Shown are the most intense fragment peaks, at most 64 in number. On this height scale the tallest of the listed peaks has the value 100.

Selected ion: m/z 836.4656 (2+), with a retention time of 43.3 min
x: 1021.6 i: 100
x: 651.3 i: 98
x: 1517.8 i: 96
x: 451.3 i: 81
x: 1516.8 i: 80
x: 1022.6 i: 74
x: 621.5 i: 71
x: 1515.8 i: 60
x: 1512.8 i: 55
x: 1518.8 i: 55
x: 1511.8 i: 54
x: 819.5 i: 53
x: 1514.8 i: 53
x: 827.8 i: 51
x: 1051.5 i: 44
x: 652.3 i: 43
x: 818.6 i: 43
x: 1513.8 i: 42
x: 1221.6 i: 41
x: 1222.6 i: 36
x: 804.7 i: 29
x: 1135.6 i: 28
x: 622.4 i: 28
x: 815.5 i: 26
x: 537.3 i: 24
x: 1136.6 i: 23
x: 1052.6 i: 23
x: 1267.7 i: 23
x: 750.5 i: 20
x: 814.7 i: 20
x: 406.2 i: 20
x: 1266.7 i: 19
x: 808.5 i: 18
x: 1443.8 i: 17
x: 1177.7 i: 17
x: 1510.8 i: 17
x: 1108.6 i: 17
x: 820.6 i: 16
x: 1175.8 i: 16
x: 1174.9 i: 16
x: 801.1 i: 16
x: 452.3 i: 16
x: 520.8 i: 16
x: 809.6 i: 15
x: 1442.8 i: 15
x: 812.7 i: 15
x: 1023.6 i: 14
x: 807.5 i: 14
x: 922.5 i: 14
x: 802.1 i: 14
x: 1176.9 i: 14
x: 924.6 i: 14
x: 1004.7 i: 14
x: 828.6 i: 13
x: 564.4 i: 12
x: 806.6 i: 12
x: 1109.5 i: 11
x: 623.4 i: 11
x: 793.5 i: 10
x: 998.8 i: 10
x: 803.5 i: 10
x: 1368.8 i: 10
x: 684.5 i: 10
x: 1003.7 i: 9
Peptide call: (+304.21)-TMNPSSEGLK(+304.21)
Confidence: confident
Also possible: none
Mods: a TMTpro tag on the N-terminus and a TMTpro tag on K10 | Chemical formula: C59[13C]14H124N14[15N]4O23S | Calculated monoisotopic mass: 1670.9159 Da | Matched intensity: 46% | Backbone bonds with an ion: 8 of 9 | From protein: Cytoplasmic dynein 1 heavy chain 1 (DYNC1H1, Q14204) | Position in protein: 3067-3076 | Taxon: Homo sapiens | Cleavage: one end was not made by the enzyme
Marked peaks: 406.2 [b1] | 451.3 [y1] | 452.3 [y1 isotope] | 537.3 [b2] | 564.4 [y2] | 621.5 [y3] | 622.4 [y3 isotope] | 651.3 [b3] | 652.3 [b3 isotope] | 750.5 [y4] | 827.8 [parent-H2O++] | 922.5 [b6] | 924.6 [y6] | 1021.6 [y7] | 1022.6 [y7 isotope] | 1051.5 [b7] | 1052.6 [b7 isotope] | 1108.6 [b8] | 1109.5 [b8 isotope] | 1135.6 [y8] | 1136.6 [y8 isotope] | 1221.6 [b9] | 1222.6 [b9 isotope] | 1266.7 [y9]

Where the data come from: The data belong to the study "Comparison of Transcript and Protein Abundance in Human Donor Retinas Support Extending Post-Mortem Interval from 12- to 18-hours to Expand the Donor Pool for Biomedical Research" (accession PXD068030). Taxon: Homo sapiens. Sample details: material: retina (macular punch inferior to fovea); mixed in multiplex: post-mortem interval 12 h and 18 h, 7 donors; fraction: high pH fraction 25% acetonitrile. Proteins were proteolysed with trypsin. Fragmentation was carried out by CID, with Orbitrap Eclipse as the instrument. Low-resolution MS/MS; allow 0.5 m/z on fragment masses.